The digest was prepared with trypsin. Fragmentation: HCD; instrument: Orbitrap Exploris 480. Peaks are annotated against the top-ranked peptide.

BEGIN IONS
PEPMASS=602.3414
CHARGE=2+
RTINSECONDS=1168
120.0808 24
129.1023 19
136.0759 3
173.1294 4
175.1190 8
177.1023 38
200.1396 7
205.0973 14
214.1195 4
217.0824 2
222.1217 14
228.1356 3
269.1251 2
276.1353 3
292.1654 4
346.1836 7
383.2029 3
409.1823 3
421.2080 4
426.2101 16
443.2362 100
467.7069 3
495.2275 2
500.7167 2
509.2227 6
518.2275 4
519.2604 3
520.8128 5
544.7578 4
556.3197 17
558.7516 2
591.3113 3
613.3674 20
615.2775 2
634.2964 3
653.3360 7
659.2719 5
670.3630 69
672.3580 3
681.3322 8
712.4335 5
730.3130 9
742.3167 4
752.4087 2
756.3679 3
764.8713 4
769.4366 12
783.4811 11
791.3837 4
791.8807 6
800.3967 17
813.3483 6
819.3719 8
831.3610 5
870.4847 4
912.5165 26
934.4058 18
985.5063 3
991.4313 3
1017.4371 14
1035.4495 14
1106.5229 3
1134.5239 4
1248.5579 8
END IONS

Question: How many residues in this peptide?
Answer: Its length is 10 residues.

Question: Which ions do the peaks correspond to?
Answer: 175.1190 -> y1 | 613.3674 -> y5 | 712.4335 -> y6 | 912.5165 -> y8 | 520.8128 -> y9++ | 292.1654 -> b2 | 421.2080 -> b3 | 591.3113 -> b5 | 670.3630 -> b6-H2O | 136.0759 -> immonium Y

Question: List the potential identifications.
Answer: {"YKEAVPVLER": "99%"}
Probably mixed in: GFASRDGQDTVNLPGNR (3+, m/z 601.96): 205.0973 -> b2 | 276.1353 -> b3 | 346.1836 -> y3 | 443.2362 -> y4 | 556.3197 -> y5 | 634.2964 -> b6 | 769.4366 -> y7 | 819.3719 -> b8 | 870.4847 -> y8 | 934.4058 -> b9 | 985.5063 -> y9 | 1035.4495 -> b10 | 1134.5239 -> b11 | 1248.5579 -> b12